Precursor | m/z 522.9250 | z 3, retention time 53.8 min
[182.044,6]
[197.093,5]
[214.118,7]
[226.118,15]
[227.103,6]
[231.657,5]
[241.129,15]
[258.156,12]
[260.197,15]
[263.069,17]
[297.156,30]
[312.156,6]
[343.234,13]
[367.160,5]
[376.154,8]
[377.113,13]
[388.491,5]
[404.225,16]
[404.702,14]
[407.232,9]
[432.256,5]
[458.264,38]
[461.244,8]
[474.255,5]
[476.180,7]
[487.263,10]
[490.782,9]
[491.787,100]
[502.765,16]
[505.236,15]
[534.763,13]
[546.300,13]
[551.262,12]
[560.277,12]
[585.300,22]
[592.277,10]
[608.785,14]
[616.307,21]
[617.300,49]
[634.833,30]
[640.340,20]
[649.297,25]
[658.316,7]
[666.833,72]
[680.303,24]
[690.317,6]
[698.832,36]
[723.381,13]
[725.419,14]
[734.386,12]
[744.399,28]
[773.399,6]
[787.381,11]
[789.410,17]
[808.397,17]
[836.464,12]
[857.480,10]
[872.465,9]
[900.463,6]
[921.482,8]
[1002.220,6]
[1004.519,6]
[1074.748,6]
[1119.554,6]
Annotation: 404.225 -> y4, 551.262 -> y5, 680.303 -> y6, 808.397 -> y7, 404.702 -> y7(2+), 921.482 -> y8, 461.244 -> y8(2+), 534.763 -> y9(2+), 592.277 -> y10(2+), 649.297 -> y11(2+), 698.832 -> y12(2+), 487.263 -> y5-CH4SO, 616.307 -> y6-CH4SO, 744.399 -> y7-CH4SO, 857.480 -> y8-CH4SO, 1004.519 -> y9-CH4SO, 502.765 -> y9-CH4SO(2+), 1119.554 -> y10-CH4SO, 560.277 -> y10-CH4SO(2+), 617.300 -> y11-CH4SO(2+), 666.833 -> y12-CH4SO(2+), 690.317 -> y12-NH3(2+), 608.785 -> b11-H2O(2+), 376.154 -> internal DM[+15.9949]I, 377.113 -> internal NDM[+15.9949], 476.180 -> internal VNDM[+15.9949]
Suggested sequence: AVVNDM[+15.9949]IKEM[+15.9949]AASR
Certainty: 0.99
Molecular formula: C63H111N19O23S2; Calculated monoisotopic mass: 1565.7542 Da; Error: -0.6 ppm; Explained intensity: 46%; Bond coverage: 9 of 13; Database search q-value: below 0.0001; From protein: ATP synthase subunit b (atpF, Q8KGE9); Measured neutral mass: 1565.753 Da; Order not fixed by the main ion series: A1-V2, A11-R14

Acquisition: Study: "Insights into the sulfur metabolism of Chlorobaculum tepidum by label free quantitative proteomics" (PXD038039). The biological material was derived from Chlorobaculum tepidum TLS. Conditions of this sample: material: whole cell lysate; time: 40 hours post incubation. Digestion: trypsin. Dissociation method: HCD.